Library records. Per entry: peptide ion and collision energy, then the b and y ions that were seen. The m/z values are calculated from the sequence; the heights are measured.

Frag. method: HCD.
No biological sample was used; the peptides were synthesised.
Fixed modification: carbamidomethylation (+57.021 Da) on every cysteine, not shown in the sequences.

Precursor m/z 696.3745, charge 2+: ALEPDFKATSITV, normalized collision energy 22
118.086	6	y1
185.128	90	b2
219.134	100	y2
314.171	71	b3
332.218	4	y3
419.250	4	y4
520.298	2	y5
526.251	1	b5
530.769	7	b10++
539.793	83	y10++
587.311	8	b11++
604.314	27	y11++
637.835	37	b12++
660.856	1	y12++
673.319	6	b6
719.430	3	y7
866.498	4	y8
872.451	2	b8
973.499	5	b9
981.525	2	y9
1060.531	10	b10
1078.578	85	y10
1173.615	32	b11
1207.620	7	y11
1274.663	3	b12

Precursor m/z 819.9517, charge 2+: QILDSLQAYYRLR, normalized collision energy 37
175.119	33	y1
242.150	26	b2
288.203	8	y2
355.234	5	b3
470.261	1	b4
485.267	5	y7++
541.809	4	y8++
557.293	3	b5
585.325	100	y9++
607.367	4	y4
642.838	7	y10++
699.380	9	y11++
755.922	6	y12++
770.431	7	y5
841.468	10	y6
969.526	10	y7
1082.611	4	y8
1169.643	12	y9
1284.670	6	y10
1397.754	7	y11
1464.785	2	b12

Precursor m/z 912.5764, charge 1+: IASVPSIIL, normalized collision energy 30
185.128	20	b2
245.186	6	y2
272.160	22	b3
358.270	7	y3
371.229	10	b4
542.355	100	y5
641.423	5	y6
668.398	5	b7

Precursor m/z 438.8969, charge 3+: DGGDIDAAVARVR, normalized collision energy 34
173.056	32	b2
175.119	16	y1
230.077	15	b3
251.166	1	y4++
274.187	3	y2
300.701	4	y5++
336.219	9	y6++
345.104	10	b4
371.738	95	y7++
429.251	100	y8++
485.793	52	y9++
501.326	4	y4
543.307	22	y10++
571.817	26	y11++
600.328	8	y12++
671.431	2	y6
742.468	2	y7
857.495	2	y8

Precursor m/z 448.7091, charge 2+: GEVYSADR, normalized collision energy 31
175.119	28	y1
187.071	54	b2
286.140	11	b3
361.183	11	y3
448.215	64	y4
611.278	100	y5
710.347	43	y6

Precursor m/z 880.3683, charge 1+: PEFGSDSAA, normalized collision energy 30
227.103	100	b2
374.171	47	b3
431.193	17	b4
518.225	19	b5
633.251	53	b6
654.273	24	y7
720.284	16	b7
783.316	7	y8
791.321	14	b8

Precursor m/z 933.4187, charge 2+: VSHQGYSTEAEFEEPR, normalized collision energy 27
175.119	2	y1
272.172	34	y2
324.167	29	b3
401.214	9	y3
452.225	29	b4
509.247	10	b5
530.257	5	y4
672.310	21	b6
677.325	14	y5
759.342	5	b7
771.839	6	y13++
806.368	8	y6
840.368	100	y14++
860.390	3	b8
877.405	15	y7
883.884	27	y15++
989.432	6	b9
1006.448	9	y8
1060.469	5	b10
1107.495	14	y9
1189.512	8	b11
1194.527	36	y10
1336.580	3	b12
1357.591	15	y11
1414.612	65	y12
1465.623	6	b13
1542.671	27	y13
1594.666	11	b14

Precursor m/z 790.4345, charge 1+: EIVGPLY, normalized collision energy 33
182.081	21	y1
243.134	34	b2
295.165	27	y2
342.202	3	b3
392.218	100	y3
399.224	7	b4
449.239	69	y4
496.277	11	b5
548.308	19	y5
609.361	6	b6

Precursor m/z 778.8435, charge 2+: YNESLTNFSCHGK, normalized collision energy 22
147.113	5	y1
204.134	23	y2
278.114	49	b2
341.193	14	y3
407.156	39	b3
494.188	21	b4
501.224	13	y4
575.769	9	y10++
588.256	33	y5
607.272	15	b5
640.290	48	y11++
697.312	34	y12++
705.791	3	b12++
708.320	12	b6
735.324	29	y6
822.363	6	b7
849.367	51	y7
950.415	100	y8
969.431	10	b8
1056.463	4	b9
1063.499	31	y9
1150.531	54	y10
1279.574	29	y11
1353.553	16	b11
1410.574	4	b12

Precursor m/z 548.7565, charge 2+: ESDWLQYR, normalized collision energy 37
175.119	32	y1
217.082	3	b2
332.109	6	b3
338.182	43	y2
466.241	82	y3
579.325	100	y4
765.404	34	y5
880.431	18	y6
967.463	6	y7

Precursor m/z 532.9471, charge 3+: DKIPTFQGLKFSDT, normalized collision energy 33
120.066	76	y1
235.092	16	y2
244.129	79	b2
322.124	3	y3
351.695	2	b6++
357.213	100	b3
415.724	2	b7++
444.235	3	b8++
448.230	1	y8++
454.266	10	b4
469.193	7	y4
555.314	62	b5
572.288	3	y10++
597.288	36	y5
620.814	12	y11++
677.356	4	y12++
702.382	31	b6
710.372	11	y6
739.388	3	b13++
767.393	67	y7
830.441	1	b7
887.462	4	b8
895.452	7	y8
1000.546	2	b9
1042.520	4	y9
1143.568	2	y10

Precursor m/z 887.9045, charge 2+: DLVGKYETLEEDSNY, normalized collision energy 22
229.118	100	b2
296.124	64	y2
328.187	55	b3
383.156	27	y3
498.183	18	y4
513.303	9	b5
627.226	36	y5
676.366	18	b6
696.830	27	b12++
724.315	9	y12++
740.346	27	b13++
756.268	36	y6
773.849	27	y13++
797.368	9	b14++
805.409	64	b7
830.391	45	y14++
869.352	18	y7
906.457	27	b8
970.400	18	y8
1019.541	82	b9
1148.583	73	b10
1262.506	18	y10
1277.626	36	b11
1392.653	27	b12
1447.622	18	y12
1479.685	18	b13

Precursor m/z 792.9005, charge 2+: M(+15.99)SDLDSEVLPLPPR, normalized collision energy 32
175.119	11	y1
235.075	31	b2
272.172	6	y2
350.102	34	b3
369.224	73	y3
463.186	8	b4
482.309	4	y4
578.213	12	b5
579.361	100	y5
665.245	3	b6
692.445	45	y6
791.514	27	y7
794.287	6	b7
893.356	7	b8
920.556	14	y8
1006.440	3	b9
1007.588	45	y9
1103.493	1	b10
1122.615	54	y10
1235.699	19	y11
1350.726	14	y12
1437.758	6	y13

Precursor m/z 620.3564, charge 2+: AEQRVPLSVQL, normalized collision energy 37
132.102	14	y1
201.087	9	b2
260.160	21	y2
292.661	3	b5++
329.146	2	b3
341.188	11	b6++
359.229	1	y3
397.730	3	b7++
441.246	8	b8++
485.247	47	b4
584.315	45	b5
656.398	3	y6
794.452	34	b7
881.484	100	b8
911.567	3	y8
980.552	48	b9
1039.626	5	y9
1108.611	10	b10